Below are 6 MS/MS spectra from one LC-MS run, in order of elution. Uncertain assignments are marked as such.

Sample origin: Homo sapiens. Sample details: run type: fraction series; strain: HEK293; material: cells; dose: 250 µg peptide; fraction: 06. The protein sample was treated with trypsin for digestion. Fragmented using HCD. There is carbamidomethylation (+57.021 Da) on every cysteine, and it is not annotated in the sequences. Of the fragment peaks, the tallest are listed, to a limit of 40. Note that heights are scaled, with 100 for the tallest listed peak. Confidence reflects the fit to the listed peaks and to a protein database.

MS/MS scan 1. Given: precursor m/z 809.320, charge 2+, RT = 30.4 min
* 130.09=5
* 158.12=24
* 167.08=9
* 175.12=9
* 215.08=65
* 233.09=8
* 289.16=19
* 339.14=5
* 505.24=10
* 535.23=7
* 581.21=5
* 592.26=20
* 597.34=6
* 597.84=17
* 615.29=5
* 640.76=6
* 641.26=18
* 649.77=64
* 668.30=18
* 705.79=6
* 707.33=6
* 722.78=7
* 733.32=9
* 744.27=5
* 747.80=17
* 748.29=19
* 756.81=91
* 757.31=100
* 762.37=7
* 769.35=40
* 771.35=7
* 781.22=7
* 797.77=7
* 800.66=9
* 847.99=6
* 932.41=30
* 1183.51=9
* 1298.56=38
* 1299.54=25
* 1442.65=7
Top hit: (+42.01)-MM(+15.99)NGGHYTYSENR
Confidence in the match: possible, 55%
Other candidates: (+42.01)-M(+15.99)MNGGHYTYSENR - possible, 45%
Localization is not certain.
Assignments for the leading candidate:
* 130.09=5 [unknown]
* 158.12=24 [unknown]
* 167.08=9 [unknown]
* 175.12=9 [y_1]
* 215.08=65 [unknown]
* 233.09=8 [unknown]
* 289.16=19 [y_2]
* 339.14=5 [unknown]
* 505.24=10 [y_4]
* 535.23=7 [y_8++]
* 581.21=5 [unknown]
* 592.26=20 [y_10++]
* 597.34=6 [unknown]
* 597.84=17 [unknown]
* 615.29=5 [unknown]
* 640.76=6 [y_11-NH3++]
* 641.26=18 [unknown]
* 649.77=64 [unknown]
* 668.30=18 [y_5]
* 705.79=6 [unknown]
* 707.33=6 [unknown]
* 722.78=7 [unknown]
* 733.32=9 [unknown]
* 744.27=5 [unknown]
* 747.80=17 [unknown]
* 748.29=19 [unknown]
* 756.81=91 [unknown]
* 757.31=100 [unknown]
* 762.37=7 [unknown]
* 769.35=40 [y_6]
* 771.35=7 [unknown]
* 781.22=7 [unknown]
* 797.77=7 [unknown]
* 800.66=9 [unknown]
* 847.99=6 [unknown]
* 932.41=30 [y_7]
* 1183.51=9 [y_10]
* 1298.56=38 [unknown]
* 1299.54=25 [unknown]
* 1442.65=7 [unknown]

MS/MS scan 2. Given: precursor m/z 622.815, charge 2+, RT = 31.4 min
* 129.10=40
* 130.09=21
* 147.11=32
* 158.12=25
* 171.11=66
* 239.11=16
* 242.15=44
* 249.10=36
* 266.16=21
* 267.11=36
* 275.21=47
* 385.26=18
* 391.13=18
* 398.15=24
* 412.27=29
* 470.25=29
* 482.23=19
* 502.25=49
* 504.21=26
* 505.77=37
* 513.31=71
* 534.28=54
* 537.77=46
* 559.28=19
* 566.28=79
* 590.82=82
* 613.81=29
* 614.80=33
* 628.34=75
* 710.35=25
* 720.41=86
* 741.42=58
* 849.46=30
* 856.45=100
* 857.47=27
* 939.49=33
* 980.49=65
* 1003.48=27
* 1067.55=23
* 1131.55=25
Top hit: LGAM(+15.99)DIDTHKK
Confidence in the match: confident, 99%
Other candidates: nothing close
Monoisotopic mass: 1243.6231 Da
Assignments:
* 129.10=40 [y_1-H2O]
* 130.09=21 [y_1-NH3]
* 147.11=32 [y_1]
* 158.12=25 [unknown]
* 171.11=66 [b_2]
* 239.11=16 [int. TH]
* 242.15=44 [b_3]
* 249.10=36 [unknown]
* 266.16=21 [int. HK]
* 267.11=36 [unknown]
* 275.21=47 [y_2]
* 385.26=18 [unknown]
* 391.13=18 [int. GAM(+15.99)D]
* 398.15=24 [unknown]
* 412.27=29 [y_3]
* 470.25=29 [y_8-CH4SO++]
* 482.23=19 [int. DTHK]
* 502.25=49 [y_8++]
* 504.21=26 [b_5]
* 505.77=37 [y_9-CH4SO++]
* 513.31=71 [y_4]
* 534.28=54 [y_10-CH4SO++]
* 537.77=46 [y_9++]
* 559.28=19 [unknown]
* 566.28=79 [y_10++]
* 590.82=82 [precursor-CH4SO++]
* 613.81=29 [precursor-H2O++]
* 614.80=33 [unknown]
* 628.34=75 [y_5]
* 710.35=25 [unknown]
* 720.41=86 [unknown]
* 741.42=58 [y_6]
* 849.46=30 [unknown]
* 856.45=100 [y_7]
* 857.47=27 [unknown]
* 939.49=33 [y_8-CH4SO]
* 980.49=65 [unknown]
* 1003.48=27 [y_8]
* 1067.55=23 [y_10-CH4SO]
* 1131.55=25 [y_10]

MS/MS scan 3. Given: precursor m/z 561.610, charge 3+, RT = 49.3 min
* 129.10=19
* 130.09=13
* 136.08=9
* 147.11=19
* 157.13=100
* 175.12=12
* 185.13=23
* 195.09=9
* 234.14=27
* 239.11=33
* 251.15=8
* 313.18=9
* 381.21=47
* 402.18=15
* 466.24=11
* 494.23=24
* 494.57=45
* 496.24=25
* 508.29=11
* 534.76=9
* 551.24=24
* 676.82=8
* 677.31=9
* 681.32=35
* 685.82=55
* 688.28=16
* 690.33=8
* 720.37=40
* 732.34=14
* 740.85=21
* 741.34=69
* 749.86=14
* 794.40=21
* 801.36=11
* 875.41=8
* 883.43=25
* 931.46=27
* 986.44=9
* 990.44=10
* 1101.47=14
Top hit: AIQGGTSHHLGQN(+0.98)FSK
Confidence in the match: confident, 98%
Other candidates: nothing close
Monoisotopic mass: 1681.8172 Da
Assignments:
* 129.10=19 [y_1-H2O]
* 130.09=13 [y_1-NH3]
* 136.08=9 [unknown]
* 147.11=19 [y_1]
* 157.13=100 [a_2]
* 175.12=12 [unknown]
* 185.13=23 [b_2]
* 195.09=9 [unknown]
* 234.14=27 [y_2]
* 239.11=33 [unknown]
* 251.15=8 [int. HL]
* 313.18=9 [b_3]
* 381.21=47 [y_3]
* 402.18=15 [unknown]
* 466.24=11 [y_8++]
* 494.23=24 [unknown]
* 494.57=45 [unknown]
* 496.24=25 [y_4]
* 508.29=11 [unknown]
* 534.76=9 [y_9++]
* 551.24=24 [unknown]
* 676.82=8 [y_13-H2O++]
* 677.31=9 [y_13-NH3++]
* 681.32=35 [y_6]
* 685.82=55 [y_13++]
* 688.28=16 [unknown]
* 690.33=8 [unknown]
* 720.37=40 [unknown]
* 732.34=14 [unknown]
* 740.85=21 [y_14-H2O++]
* 741.34=69 [y_14-NH3++]
* 749.86=14 [y_14++]
* 794.40=21 [y_7]
* 801.36=11 [unknown]
* 875.41=8 [unknown]
* 883.43=25 [unknown]
* 931.46=27 [y_8]
* 986.44=9 [unknown]
* 990.44=10 [unknown]
* 1101.47=14 [unknown]

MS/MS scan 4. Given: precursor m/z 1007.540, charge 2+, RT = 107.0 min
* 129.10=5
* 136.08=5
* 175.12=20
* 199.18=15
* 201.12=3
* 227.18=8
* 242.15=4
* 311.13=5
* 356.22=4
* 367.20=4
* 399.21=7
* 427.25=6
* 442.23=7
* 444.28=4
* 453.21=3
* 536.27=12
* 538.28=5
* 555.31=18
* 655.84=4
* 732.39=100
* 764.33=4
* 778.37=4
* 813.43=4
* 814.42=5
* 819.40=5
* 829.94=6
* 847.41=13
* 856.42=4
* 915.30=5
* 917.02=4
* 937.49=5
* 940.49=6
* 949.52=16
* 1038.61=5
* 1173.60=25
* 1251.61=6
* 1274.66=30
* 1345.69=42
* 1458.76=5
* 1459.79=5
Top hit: LLEAQIATGGVIDPVHSHR picked at isotope +1
Confidence in the match: probable, 85%
Other candidates: none of these - unlikely, 15%
Monoisotopic mass: 2012.0803 Da
Assignments:
* 129.10=5 [unknown]
* 136.08=5 [unknown]
* 175.12=20 [y_1]
* 199.18=15 [a_2]
* 201.12=3 [unknown]
* 227.18=8 [b_2]
* 242.15=4 [int. QI]
* 311.13=5 [unknown]
* 356.22=4 [b_3]
* 367.20=4 [unknown]
* 399.21=7 [y_3]
* 427.25=6 [b_4]
* 442.23=7 [int. LEAQ]
* 444.28=4 [unknown]
* 453.21=3 [unknown]
* 536.27=12 [y_4]
* 538.28=5 [b_5-NH3]
* 555.31=18 [b_5]
* 655.84=4 [unknown]
* 732.39=100 [y_6]
* 764.33=4 [unknown]
* 778.37=4 [unknown]
* 813.43=4 [unknown]
* 814.42=5 [unknown]
* 819.40=5 [unknown]
* 829.94=6 [unknown]
* 847.41=13 [y_7]
* 856.42=4 [unknown]
* 915.30=5 [unknown]
* 917.02=4 [unknown]
* 937.49=5 [b_10-NH3]
* 940.49=6 [unknown]
* 949.52=16 [unknown]
* 1038.61=5 [unknown]
* 1173.60=25 [y_11]
* 1251.61=6 [unknown]
* 1274.66=30 [y_12]
* 1345.69=42 [y_13]
* 1458.76=5 [y_14]
* 1459.79=5 [b_15-H2O]

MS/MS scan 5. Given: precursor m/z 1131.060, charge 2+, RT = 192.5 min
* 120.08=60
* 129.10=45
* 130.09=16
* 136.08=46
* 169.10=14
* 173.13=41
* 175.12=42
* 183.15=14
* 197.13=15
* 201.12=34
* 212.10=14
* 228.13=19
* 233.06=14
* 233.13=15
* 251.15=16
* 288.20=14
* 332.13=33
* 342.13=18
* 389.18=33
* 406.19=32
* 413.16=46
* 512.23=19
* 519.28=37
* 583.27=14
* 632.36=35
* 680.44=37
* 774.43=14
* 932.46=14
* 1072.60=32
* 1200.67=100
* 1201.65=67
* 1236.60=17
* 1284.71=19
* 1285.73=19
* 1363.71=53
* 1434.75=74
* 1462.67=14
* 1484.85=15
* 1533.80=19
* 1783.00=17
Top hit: SIN(+0.98)PDEAVAYGAAVQAAILSGDK
Confidence in the match: probable, 85%
Other candidates: none of these - unlikely, 15%
Monoisotopic mass: 2260.1223 Da
Assignments:
* 120.08=60 [unknown]
* 129.10=45 [y_1-H2O]
* 130.09=16 [y_1-NH3]
* 136.08=46 [imm. Y]
* 169.10=14 [unknown]
* 173.13=41 [a_2]
* 175.12=42 [unknown]
* 183.15=14 [unknown]
* 197.13=15 [unknown]
* 201.12=34 [b_2]
* 212.10=14 [unknown]
* 228.13=19 [int. VQ]
* 233.06=14 [unknown]
* 233.13=15 [unknown]
* 251.15=16 [unknown]
* 288.20=14 [unknown]
* 332.13=33 [unknown]
* 342.13=18 [int. PDE]
* 389.18=33 [unknown]
* 406.19=32 [y_4]
* 413.16=46 [int. PDEA]
* 512.23=19 [int. PDEAV]
* 519.28=37 [y_5]
* 583.27=14 [int. PDEAVA]
* 632.36=35 [y_6]
* 680.44=37 [unknown]
* 774.43=14 [y_8]
* 932.46=14 [unknown]
* 1072.60=32 [y_11]
* 1200.67=100 [y_13]
* 1201.65=67 [unknown]
* 1236.60=17 [unknown]
* 1284.71=19 [unknown]
* 1285.73=19 [unknown]
* 1363.71=53 [y_14]
* 1434.75=74 [y_15]
* 1462.67=14 [unknown]
* 1484.85=15 [unknown]
* 1533.80=19 [unknown]
* 1783.00=17 [unknown]

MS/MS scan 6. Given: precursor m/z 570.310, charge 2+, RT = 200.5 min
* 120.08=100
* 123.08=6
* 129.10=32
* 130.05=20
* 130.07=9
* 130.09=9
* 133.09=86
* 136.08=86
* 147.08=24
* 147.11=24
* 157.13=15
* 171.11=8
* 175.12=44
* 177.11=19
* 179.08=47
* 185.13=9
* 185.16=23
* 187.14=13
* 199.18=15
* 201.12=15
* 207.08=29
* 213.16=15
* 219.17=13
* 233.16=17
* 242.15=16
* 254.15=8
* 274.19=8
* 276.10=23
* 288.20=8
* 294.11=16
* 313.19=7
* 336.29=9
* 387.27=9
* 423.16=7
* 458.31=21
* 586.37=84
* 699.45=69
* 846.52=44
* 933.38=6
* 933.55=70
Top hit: (+43.01)-YSFIQALVR
Confidence in the match: confident, 99%
Other candidates: nothing close
Monoisotopic mass: 1138.6135 Da
Assignments:
* 120.08=100 [imm. F]
* 123.08=6 [unknown]
* 129.10=32 [unknown]
* 130.05=20 [unknown]
* 130.07=9 [unknown]
* 130.09=9 [unknown]
* 133.09=86 [unknown]
* 136.08=86 [imm. Y]
* 147.08=24 [unknown]
* 147.11=24 [unknown]
* 157.13=15 [int. AL-CO]
* 171.11=8 [unknown]
* 175.12=44 [y_1]
* 177.11=19 [unknown]
* 179.08=47 [a_1]
* 185.13=9 [int. AL]
* 185.16=23 [int. LV-CO]
* 187.14=13 [unknown]
* 199.18=15 [unknown]
* 201.12=15 [unknown]
* 207.08=29 [b_1]
* 213.16=15 [int. LV]
* 219.17=13 [unknown]
* 233.16=17 [unknown]
* 242.15=16 [int. IQ]
* 254.15=8 [unknown]
* 274.19=8 [y_2]
* 276.10=23 [b_2-H2O]
* 288.20=8 [unknown]
* 294.11=16 [b_2]
* 313.19=7 [int. IQA]
* 336.29=9 [unknown]
* 387.27=9 [y_3]
* 423.16=7 [b_3-H2O]
* 458.31=21 [y_4]
* 586.37=84 [y_5]
* 699.45=69 [y_6]
* 846.52=44 [y_7]
* 933.38=6 [unknown]
* 933.55=70 [y_8]